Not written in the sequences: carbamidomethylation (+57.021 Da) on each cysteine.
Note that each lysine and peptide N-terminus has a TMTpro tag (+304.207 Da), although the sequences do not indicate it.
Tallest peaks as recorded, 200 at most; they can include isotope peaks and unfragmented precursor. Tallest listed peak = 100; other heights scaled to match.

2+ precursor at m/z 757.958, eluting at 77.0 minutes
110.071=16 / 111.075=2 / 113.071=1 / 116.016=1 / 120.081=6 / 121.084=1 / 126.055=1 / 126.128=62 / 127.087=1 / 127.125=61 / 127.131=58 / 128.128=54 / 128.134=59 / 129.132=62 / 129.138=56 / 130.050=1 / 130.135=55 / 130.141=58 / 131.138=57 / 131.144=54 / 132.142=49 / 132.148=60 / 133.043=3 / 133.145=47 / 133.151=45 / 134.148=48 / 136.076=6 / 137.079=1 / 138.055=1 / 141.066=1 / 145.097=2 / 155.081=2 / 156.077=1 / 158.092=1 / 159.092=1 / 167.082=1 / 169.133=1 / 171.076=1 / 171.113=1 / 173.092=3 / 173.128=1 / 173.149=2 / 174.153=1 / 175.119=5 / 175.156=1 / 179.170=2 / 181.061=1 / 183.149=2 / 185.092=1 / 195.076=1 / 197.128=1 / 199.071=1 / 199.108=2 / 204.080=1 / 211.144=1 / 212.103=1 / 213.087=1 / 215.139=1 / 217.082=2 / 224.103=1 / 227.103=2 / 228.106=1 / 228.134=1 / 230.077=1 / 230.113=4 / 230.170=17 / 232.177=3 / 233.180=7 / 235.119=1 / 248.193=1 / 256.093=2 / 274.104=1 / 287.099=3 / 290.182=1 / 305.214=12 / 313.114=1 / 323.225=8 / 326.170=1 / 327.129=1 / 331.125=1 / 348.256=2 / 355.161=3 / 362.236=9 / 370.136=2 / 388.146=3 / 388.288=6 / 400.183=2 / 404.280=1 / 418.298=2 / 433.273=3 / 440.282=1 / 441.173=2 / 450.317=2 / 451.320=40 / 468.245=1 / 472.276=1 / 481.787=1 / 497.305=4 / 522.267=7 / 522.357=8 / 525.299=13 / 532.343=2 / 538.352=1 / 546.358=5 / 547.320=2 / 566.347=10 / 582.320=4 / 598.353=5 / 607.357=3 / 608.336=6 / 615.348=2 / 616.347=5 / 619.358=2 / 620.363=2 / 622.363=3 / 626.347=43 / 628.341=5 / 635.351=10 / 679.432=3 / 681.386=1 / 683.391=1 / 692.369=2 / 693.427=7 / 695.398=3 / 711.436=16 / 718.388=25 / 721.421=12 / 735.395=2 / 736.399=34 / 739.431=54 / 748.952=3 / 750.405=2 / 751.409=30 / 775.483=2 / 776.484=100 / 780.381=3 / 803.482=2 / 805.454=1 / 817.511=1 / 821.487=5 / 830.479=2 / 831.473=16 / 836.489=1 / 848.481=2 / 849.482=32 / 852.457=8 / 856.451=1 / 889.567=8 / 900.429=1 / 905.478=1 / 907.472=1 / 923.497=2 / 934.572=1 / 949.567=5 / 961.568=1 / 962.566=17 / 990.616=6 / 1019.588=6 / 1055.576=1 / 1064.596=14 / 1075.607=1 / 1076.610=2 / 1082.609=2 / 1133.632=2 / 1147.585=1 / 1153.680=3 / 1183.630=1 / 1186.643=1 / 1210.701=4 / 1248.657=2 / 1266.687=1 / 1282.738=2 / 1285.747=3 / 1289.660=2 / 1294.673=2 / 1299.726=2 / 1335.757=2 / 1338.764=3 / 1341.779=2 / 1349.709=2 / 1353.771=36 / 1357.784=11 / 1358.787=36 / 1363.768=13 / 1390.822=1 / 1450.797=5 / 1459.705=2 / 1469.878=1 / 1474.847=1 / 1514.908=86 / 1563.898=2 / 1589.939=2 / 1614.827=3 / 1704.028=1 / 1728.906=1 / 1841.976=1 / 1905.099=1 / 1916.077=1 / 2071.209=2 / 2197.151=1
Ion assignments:
451.32	y1 +K
566.35	y2 +D
679.43	y3 +L
776.48	y4 +P
889.57	y5 +I
990.62	y6 +T
1153.68	y7 +Y
362.24	b1 +G
525.30	b2 +Y
626.35	b3 +T
739.43	b4 +I
836.49	b5 +P
949.57	b6 +L
1064.60	b7 +D
608.34	b3-H2O
721.42	b4-H2O
497.31	a2
598.35	a3
711.44	a4
748.95	parent-H2O^2+
1514.91	parent
326.17	internal PLD
136.08	imm. Y
305.21	tag ion
126.13	reporter
127.13	reporter
127.13	reporter
128.13	reporter
128.13	reporter
129.13	reporter
129.14	reporter
130.14	reporter
130.14	reporter
131.14	reporter
131.14	reporter
132.14	reporter
132.15	reporter
133.15	reporter
133.15	reporter
134.15	reporter
137.08	imm. Y 13C
What it could be:
- GYTIPLDK | 0.99
Modified residues: only the fixed ones
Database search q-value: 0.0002
Species: Rattus norvegicus
Stretches of unproven order: none

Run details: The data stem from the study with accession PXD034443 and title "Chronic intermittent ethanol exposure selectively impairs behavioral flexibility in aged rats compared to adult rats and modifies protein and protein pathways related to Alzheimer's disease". The sample derives from Rattus norvegicus. Sample details: material: hippocampus; time: young adult (8 weeks old at start); tmt mix: ethanol gavage and water gavage rats; fraction: 8. Enzymatic digestion was performed using trypsin. Mass spectrometer used: Q Exactive HF.